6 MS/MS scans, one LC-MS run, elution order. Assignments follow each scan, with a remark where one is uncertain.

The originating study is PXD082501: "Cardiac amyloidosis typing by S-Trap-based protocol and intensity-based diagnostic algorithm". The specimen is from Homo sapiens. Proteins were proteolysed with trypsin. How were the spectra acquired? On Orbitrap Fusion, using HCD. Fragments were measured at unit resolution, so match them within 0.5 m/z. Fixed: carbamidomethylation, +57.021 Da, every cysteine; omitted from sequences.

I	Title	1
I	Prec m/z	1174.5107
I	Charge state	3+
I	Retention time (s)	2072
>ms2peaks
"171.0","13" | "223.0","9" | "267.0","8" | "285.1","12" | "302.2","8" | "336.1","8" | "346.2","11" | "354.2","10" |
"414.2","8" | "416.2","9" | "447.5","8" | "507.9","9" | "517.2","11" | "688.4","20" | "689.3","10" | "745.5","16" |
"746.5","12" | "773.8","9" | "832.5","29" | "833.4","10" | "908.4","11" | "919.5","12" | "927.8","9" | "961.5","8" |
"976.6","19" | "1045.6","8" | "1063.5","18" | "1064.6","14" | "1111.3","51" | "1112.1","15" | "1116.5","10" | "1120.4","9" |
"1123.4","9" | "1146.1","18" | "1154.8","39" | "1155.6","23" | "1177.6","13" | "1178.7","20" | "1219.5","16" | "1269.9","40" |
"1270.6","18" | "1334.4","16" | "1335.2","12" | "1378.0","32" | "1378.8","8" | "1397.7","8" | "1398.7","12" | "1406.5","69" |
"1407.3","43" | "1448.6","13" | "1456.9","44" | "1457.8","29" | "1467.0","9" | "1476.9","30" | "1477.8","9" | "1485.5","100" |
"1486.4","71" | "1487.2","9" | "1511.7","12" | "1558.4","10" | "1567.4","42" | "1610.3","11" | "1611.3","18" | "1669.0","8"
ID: GGSTSYGTGSETESPRNPSSAGSW(+3.99)NSGSSGPGSTGNR
Assignment confidence: 0.80
Lower-ranked matches: none in contention
Ions assigned: 346.2 [y3+] | 447.5 [y4+] | 688.4 [y7+] | 745.5 [y8+] | 832.5 [y9+] | 919.5 [y10+] | 976.6 [y11+] | 1063.5 [y12+] | 1177.6 [y13+] | 1511.7 [y16+] | 927.8 [y20++] | 1111.3 [y23++] | 1154.8 [y24++] | 1219.5 [y25++] | 1269.9 [y26++] | 1334.4 [y27++] | 1378.0 [y28++] | 1406.5 [y29++] | 1456.9 [y30++] | 1485.5 [y31++] | 1610.3 [y33++] | 1398.7 [b15+] | 1045.6 [y12-H2O+] | 285.1 [b4-H2O+] | 961.5 [b20-H2O++] | 689.3 [y7+ isotope] | 833.4 [y9+ isotope] | 1064.6 [y12+ isotope]

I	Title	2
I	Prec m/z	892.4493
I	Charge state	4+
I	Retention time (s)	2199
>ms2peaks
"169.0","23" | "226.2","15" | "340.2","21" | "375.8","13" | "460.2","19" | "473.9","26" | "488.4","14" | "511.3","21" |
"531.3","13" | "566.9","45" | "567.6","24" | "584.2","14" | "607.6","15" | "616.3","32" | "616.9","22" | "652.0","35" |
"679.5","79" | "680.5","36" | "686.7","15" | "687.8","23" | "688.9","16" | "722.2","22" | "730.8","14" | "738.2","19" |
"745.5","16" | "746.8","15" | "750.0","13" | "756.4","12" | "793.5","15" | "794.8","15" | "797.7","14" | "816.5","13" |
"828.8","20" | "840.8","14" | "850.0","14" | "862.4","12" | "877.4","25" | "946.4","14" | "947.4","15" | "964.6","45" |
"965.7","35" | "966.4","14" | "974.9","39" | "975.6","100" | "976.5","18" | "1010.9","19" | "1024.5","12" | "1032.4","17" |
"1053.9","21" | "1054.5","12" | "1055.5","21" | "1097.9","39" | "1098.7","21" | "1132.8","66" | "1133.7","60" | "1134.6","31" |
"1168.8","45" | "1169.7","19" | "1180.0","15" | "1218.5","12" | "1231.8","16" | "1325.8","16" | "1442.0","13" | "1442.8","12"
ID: SRPQASSYSPAVAASSAPATHTSYSEGPAAPAPK(+14.02)PR
Assignment confidence: 0.90
Lower-ranked matches: none in contention
Ions assigned: 511.3 [y4+] | 679.5 [y6+] | 340.2 [y6++] | 375.8 [y7++] | 975.6 [y10+] | 488.4 [y10++] | 974.9 [y19++] | 1010.9 [y20++] | 1097.9 [y22++] | 1168.8 [y24++] | 1218.5 [y25++] | 877.4 [b8+] | 964.6 [b9+] | 531.3 [b10++] | 566.9 [b11++] | 1231.8 [b12+] | 616.3 [b12++] | 652.0 [b13++] | 226.2 [b2-H2O+] | 946.4 [b9-H2O+] | 947.4 [b9-NH3+] | 1054.5 [y21++ or b22-H2O++] | 1132.8 [b11+ or y23++] | 680.5 [y6+ isotope] | 965.7 [b9+ isotope] | 976.5 [y10+ isotope]

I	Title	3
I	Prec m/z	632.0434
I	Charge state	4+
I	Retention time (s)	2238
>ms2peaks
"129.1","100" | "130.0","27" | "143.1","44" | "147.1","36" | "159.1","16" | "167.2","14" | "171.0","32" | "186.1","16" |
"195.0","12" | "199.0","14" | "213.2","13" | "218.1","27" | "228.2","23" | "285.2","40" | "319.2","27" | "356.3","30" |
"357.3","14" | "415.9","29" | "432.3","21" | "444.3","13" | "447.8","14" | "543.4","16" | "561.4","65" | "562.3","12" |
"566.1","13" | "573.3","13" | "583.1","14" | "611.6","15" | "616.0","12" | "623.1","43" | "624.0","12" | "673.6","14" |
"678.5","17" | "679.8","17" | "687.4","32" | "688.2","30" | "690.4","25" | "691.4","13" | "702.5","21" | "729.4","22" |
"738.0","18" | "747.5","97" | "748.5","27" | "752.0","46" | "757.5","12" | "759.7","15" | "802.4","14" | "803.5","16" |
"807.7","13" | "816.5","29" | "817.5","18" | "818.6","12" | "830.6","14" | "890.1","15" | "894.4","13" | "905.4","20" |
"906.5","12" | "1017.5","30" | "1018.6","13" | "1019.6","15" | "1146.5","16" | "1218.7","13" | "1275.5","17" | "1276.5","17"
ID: VKEMNERLEDEEEM(+15.99)N(+0.98)AELTAK
Assignment confidence: 0.95
Lower-ranked matches: none in contention
Ions assigned: 147.1 [y1+] | 218.1 [y2+] | 319.2 [y3+] | 432.3 [y4+] | 561.4 [y5+] | 747.5 [y7+] | 894.4 [y8+] | 447.8 [y8++] | 1019.6 [y17++] | 228.2 [b2+] | 444.3 [b7++] | 623.1 [b10++] | 415.9 [b10+++] | 687.4 [b11++] | 752.0 [b12++] | 816.5 [b13++] | 890.1 [b14++] | 129.1 [y1-H2O+] | 729.4 [y7-H2O+] | 678.5 [b11-H2O++] | 562.3 [y5+ isotope] | 748.5 [y7+ isotope]

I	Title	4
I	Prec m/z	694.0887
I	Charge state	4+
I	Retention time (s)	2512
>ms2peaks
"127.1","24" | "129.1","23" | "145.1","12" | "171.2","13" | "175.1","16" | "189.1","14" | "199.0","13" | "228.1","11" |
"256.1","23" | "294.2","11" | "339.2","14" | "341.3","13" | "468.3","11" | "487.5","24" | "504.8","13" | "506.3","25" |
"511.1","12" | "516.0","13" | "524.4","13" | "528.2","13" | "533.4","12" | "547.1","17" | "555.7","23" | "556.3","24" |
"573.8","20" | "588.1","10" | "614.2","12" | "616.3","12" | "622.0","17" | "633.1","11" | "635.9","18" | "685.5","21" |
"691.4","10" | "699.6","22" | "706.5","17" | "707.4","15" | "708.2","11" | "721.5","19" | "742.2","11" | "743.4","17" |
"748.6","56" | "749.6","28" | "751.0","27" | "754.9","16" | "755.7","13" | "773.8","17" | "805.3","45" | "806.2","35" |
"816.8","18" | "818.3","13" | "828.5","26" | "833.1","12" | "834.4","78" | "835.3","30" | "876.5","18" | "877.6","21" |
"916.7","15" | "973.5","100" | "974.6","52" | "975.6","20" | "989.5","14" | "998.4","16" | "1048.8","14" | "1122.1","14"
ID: GSESGIFTNTK(+14.02)ESSSHHPGIAEFPSR
Assignment confidence: 0.85
Lower-ranked matches: none in contention
Ions assigned: 175.1 [y1+] | 506.3 [y4+] | 706.5 [y6+] | 876.5 [y8+] | 973.5 [y9+] | 487.5 [y9++] | 998.4 [y18++] | 1048.8 [y19++] | 699.6 [y19+++] | 1122.1 [y20++] | 748.6 [y20+++] | 805.3 [y22+++] | 834.4 [y23+++] | 145.1 [b2+] | 341.3 [y3-H2O+] | 127.1 [b2-H2O+] | 256.1 [b3-H2O+] | 754.9 [y14++ or b15-H2O++] | 974.6 [y9+ isotope]

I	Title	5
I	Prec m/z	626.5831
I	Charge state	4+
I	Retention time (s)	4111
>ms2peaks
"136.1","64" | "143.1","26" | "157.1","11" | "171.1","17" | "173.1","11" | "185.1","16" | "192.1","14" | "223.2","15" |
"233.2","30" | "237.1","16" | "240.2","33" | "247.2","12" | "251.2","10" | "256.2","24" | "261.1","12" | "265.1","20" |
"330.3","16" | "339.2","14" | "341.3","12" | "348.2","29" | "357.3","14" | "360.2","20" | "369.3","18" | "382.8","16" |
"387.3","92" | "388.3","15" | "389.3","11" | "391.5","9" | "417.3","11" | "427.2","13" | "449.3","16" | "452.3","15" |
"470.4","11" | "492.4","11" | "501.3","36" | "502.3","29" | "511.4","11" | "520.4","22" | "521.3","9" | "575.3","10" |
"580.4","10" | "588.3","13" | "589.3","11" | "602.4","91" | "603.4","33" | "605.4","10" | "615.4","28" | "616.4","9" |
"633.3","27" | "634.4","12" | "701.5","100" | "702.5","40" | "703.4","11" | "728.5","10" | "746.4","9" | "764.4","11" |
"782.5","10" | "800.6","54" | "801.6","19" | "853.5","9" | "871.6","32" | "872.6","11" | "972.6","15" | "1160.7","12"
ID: YTIAALLSPYSYSTTAVVTNPK(+14.02)E
Assignment confidence: 0.75
Lower-ranked matches: YTIAALLSPYSYSTTAVVTNPKE(+14.02) (0.10)
The doubt is over which residue is modified.
Ions assigned for the leading candidate: 387.3 [y3+] | 501.3 [y4+] | 251.2 [y4++] | 602.4 [y5+] | 701.5 [y6+] | 800.6 [y7+] | 871.6 [y8+] | 972.6 [y9+] | 1160.7 [y11+] | 265.1 [b2+] | 449.3 [b4+] | 520.4 [b5+] | 746.4 [b7+] | 369.3 [y3-H2O+] | 782.5 [y7-H2O+] | 247.2 [b2-H2O+] | 615.4 [b6-H2O+] | 728.5 [b7-H2O+] | 237.1 [a2+] | 492.4 [a5+] | 605.4 [a6+] | 136.1 [imm(Y)] | 388.3 [y3+ isotope] | 521.3 [b5+ isotope] | 603.4 [y5+ isotope] | 616.4 [b6-H2O+ isotope] | 702.5 [y6+ isotope] | 801.6 [y7+ isotope] | 872.6 [y8+ isotope]

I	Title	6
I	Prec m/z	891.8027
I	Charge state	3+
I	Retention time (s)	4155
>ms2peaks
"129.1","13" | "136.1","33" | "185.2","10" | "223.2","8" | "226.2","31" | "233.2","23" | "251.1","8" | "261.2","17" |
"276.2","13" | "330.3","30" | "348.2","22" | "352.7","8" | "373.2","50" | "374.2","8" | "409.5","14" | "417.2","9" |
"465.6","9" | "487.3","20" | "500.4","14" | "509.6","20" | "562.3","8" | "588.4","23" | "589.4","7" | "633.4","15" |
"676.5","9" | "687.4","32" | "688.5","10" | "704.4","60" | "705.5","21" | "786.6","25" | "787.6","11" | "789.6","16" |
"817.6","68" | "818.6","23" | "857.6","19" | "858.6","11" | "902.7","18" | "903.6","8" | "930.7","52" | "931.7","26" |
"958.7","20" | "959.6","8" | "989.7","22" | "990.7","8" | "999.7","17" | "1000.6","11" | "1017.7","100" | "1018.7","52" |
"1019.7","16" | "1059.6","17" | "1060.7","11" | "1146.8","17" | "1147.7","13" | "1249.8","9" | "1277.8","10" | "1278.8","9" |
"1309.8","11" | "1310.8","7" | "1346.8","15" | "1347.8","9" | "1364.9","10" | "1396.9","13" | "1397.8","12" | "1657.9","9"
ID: (+27.99)-RYTIAALLSPYSYSTTAVVTNPKE
Assignment confidence: 0.80
Lower-ranked matches: none in contention
Ions assigned: 276.2 [y2+] | 373.2 [y3+] | 487.3 [y4+] | 588.4 [y5+] | 687.4 [y6+] | 786.6 [y7+] | 857.6 [y8+] | 958.7 [y9+] | 1059.6 [y10+] | 1146.8 [y11+] | 1309.8 [y12+] | 1396.9 [y13+] | 185.2 [b1+] | 348.2 [b2+] | 562.3 [b4+] | 633.4 [b5+] | 704.4 [b6+] | 817.6 [b7+] | 409.5 [b7++] | 930.7 [b8+] | 1017.7 [b9+] | 509.6 [b9++] | 1277.8 [b11+] | 1364.9 [b12+] | 330.3 [b2-H2O+] | 999.7 [b9-H2O+] | 1346.8 [b12-H2O+] | 676.5 [a6+] | 789.6 [a7+] | 902.7 [a8+] | 989.7 [a9+] | 136.1 [imm(Y)] | 374.2 [y3+ isotope] | 589.4 [y5+ isotope] | 688.5 [y6+ isotope] | 705.5 [b6+ isotope] | 787.6 [y7+ isotope] | 818.6 [b7+ isotope] | 931.7 [b8+ isotope] | 959.6 [y9+ isotope] | 1018.7 [b9+ isotope] | 1060.7 [y10+ isotope] | 1147.7 [y11+ isotope] | 1278.8 [b11+ isotope] | 1310.8 [y12+ isotope] | 1347.8 [b12-H2O+ isotope] | 1397.8 [y13+ isotope]